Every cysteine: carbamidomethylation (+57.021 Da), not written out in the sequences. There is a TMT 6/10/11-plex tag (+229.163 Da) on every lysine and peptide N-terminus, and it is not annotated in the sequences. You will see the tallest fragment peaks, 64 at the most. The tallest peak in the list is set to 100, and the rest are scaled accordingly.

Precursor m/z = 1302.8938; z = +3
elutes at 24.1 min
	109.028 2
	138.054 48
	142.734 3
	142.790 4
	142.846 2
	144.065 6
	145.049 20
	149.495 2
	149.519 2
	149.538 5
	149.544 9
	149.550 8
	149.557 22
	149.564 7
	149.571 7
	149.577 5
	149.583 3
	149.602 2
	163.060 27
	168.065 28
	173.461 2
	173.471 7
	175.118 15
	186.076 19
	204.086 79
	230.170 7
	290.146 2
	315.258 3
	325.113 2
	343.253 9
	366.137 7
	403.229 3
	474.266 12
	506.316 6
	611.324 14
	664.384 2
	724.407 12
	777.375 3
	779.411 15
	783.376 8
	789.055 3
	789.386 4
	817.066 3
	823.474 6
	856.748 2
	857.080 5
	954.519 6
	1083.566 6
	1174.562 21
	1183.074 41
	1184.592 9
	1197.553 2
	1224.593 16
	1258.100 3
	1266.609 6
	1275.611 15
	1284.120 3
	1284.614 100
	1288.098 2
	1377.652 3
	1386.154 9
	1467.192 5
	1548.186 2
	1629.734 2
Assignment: LYGTDCN(+1540.53)QTEMVIHAIDR as its M+1 isotope [0.90]
Mods: an N-glycan of composition HexNAc2Hex7 on N7; Elemental formula: C155[13C]4H258N29[15N]O78S2; Theoretical neutral mass: 3904.6690 Da; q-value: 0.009
Annotated peaks: 138.054 = ox HexNAc fragment, 144.065 = ox HexNAc fragment, 168.065 = ox HexNAc-2H2O, 175.118 = y1, 186.076 = ox HexNAc-H2O, 204.086 = ox HexNAc, 230.170 = cleaved tag, 290.146 = y2, 315.258 = a1, 343.253 = b1, 366.137 = ox HexHexNAc, 403.229 = y3, 474.266 = y4, 506.316 = b2, 611.324 = y5, 664.384 = b4, 724.407 = y6, 779.411 = b5, 789.055 = Y0^3, 789.386 = Y0^3+i, 823.474 = y7, 856.748 = Y1^3, 857.080 = Y1^3+i, 954.519 = y8, 1083.566 = y9, 1183.074 = Y0^2, 1284.614 = Y1^2, 1386.154 = Y2^2, 1467.192 = Y3^2

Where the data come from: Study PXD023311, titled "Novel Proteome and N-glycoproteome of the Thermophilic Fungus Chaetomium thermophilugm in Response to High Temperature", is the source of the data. Origin (species): Thermochaetoides thermophila. Experimental condition: strain: CGMCC 3.17990; material: mycelium; medium: CCM medium; time: 3 days growth; temperature: 30, 50 and 55 °C mixed in one TMT set; fraction: 13. The proteins had been digested by trypsin. MS2 spectra: HCD, acquired on Q Exactive Plus.